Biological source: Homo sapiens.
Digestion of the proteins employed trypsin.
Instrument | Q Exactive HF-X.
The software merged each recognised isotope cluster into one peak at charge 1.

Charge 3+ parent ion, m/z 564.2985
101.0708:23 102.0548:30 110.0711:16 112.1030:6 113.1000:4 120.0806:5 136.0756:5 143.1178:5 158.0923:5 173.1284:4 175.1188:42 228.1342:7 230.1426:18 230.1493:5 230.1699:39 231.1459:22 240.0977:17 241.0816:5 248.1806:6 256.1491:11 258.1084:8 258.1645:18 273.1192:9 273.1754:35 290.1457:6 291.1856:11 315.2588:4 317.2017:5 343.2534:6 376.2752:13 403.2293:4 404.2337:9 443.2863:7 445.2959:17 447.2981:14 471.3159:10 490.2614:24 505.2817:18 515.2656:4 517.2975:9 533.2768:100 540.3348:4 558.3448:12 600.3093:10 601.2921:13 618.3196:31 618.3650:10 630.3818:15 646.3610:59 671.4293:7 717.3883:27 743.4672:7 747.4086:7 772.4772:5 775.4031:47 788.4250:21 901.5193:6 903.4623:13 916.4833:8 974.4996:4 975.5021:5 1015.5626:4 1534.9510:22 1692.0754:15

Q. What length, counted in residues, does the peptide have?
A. 13 amino acid residues.

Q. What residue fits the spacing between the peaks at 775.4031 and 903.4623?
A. Subtraction gives 128.0592, which matches the residue mass of glutamine (Q) (128.0586).

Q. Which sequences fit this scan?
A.
- [TMT6plex]-SSEIEQAVQSLDR, probability 0.99

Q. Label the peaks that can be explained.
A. 533.2768 [b3+], 646.3610 [b4+], 775.4031 [b5+], 175.1188 [y1+], 230.1699 [whole tag], 618.3196 [y5+], 102.0548 [imm. E], 717.3883 [y6+], 490.2614 [y4+], 101.0708 [imm. Q], 788.4250 [y7+], 505.2817 [a3+], 240.0977 [internal-EQ-H2O], 601.2921 [y5-NH3+], 903.4623 [b6+], 600.3093 [y5-H2O+], 618.3650 [a4+], 404.2337 [b2+], 273.1192 [y2-NH3+], 258.1084 [internal-EQ], 916.4833 [y8+], 747.4086 [a5+], 228.1342 [internal-VQ], 290.1457 [y2+], 158.0923 [y1-NH3+], 317.2017 [b1+], 403.2293 [y3+], 515.2656 [b3-H2O+], 974.4996 [b7+]